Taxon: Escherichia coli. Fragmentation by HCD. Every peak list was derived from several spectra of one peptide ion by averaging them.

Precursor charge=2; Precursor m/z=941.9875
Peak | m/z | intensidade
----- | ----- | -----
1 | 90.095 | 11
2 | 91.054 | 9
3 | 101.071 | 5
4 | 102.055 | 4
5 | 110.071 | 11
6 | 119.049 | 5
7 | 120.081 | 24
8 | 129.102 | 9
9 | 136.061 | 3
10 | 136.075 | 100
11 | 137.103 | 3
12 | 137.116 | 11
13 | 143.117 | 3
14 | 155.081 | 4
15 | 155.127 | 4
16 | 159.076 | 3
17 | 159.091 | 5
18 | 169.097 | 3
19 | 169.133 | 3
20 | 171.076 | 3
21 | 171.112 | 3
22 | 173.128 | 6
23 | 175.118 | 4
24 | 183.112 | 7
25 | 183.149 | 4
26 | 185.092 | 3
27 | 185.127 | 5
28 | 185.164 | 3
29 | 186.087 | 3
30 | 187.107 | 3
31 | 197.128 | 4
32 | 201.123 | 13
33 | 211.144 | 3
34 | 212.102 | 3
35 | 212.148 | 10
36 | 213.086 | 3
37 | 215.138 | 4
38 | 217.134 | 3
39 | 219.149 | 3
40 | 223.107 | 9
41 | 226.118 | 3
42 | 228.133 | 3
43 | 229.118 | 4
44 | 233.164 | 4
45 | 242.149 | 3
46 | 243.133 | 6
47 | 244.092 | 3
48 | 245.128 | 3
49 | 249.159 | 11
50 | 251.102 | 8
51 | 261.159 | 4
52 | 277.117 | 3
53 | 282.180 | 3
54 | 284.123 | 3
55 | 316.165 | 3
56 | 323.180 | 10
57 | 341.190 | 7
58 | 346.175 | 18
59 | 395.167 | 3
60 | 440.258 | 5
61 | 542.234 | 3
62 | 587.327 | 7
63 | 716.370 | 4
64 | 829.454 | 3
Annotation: 102.055 E immonium; 120.081 F immonium; 136.075 Y immonium; 137.116 y1-18; 155.127 y1; 159.076 int TG; 173.128 a2; 183.112 b2-18; 186.087 int GGA; 201.123 b2; 212.148 y2; 215.138 int LE-28; 223.107 int SY-28; 229.118 int VE; 233.164 int FL-28; 243.133 int LE; 251.102 int SY; 261.159 int FL; 277.117 int EF; 323.180 y3-18; 341.190 y3; 346.175 b3-18; 440.258 y4; 587.327 y5; 716.370 y6; 829.454 y7
Potential peptides:
- ISYISTGGGAFLEFVEGK[Label:13C(6)15N(2)]: fairly high, 90%
Monoisotopic mass: 1881.9604 Da; Protein match: Phosphoglycerate kinase (pgk, P0A799); Organism: Escherichia coli